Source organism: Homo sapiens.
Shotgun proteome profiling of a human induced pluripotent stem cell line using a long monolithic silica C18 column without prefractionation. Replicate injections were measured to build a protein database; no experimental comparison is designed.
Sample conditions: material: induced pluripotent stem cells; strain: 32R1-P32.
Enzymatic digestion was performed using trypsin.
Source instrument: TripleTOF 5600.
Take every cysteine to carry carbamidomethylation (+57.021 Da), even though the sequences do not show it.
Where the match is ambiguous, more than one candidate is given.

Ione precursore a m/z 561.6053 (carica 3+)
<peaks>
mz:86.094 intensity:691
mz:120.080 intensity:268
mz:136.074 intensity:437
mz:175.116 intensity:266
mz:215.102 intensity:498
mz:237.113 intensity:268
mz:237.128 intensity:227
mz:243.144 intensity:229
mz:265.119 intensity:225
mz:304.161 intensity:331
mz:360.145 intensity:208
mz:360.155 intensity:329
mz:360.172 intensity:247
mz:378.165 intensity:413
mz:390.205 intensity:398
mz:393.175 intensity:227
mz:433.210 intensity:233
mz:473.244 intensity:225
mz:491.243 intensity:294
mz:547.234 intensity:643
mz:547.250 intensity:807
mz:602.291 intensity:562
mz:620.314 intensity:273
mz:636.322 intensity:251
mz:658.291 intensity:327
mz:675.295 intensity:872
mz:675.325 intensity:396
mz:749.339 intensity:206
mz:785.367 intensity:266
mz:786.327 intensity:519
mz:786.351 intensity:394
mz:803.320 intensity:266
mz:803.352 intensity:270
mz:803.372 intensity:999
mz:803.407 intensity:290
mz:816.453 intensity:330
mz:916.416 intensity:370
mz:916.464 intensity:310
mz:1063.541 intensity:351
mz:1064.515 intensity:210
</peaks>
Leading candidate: (+42.01)-ATYLEFIQQNEER
Match confidence: high, 99%
Elemental formula: C74H111N19O26
Share of listed intensity explained: 62%
Backbone bonds with an ion: 11 of 12
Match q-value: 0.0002
From protein: Protein transport protein Sec23B (SEC23B, Q15437)
Species: Homo sapiens
Precursor neutral mass: 1681.794 Da
Residues whose order the peaks leave open: E5-F6
Peak labels: y1 at 175.116 | y2 at 304.161 | y3 at 433.210 | y4 at 547.250 | y5 at 675.295 | y6 at 803.372 | y7 at 916.464 | y12++ at 785.367 | b2 at 215.102 | b3 at 378.165 | b4 at 491.243 | y4-H2O++ at 265.119 | y5-NH3 at 658.291 | y6-NH3 at 786.327 | y6-H2O++ at 393.175 | b3-H2O at 360.155 | b4-H2O at 473.244 | b5-H2O at 602.291 | b6-H2O at 749.339 | imm(L/I) at 86.094 | imm(F) at 120.080 | imm(Y) at 136.074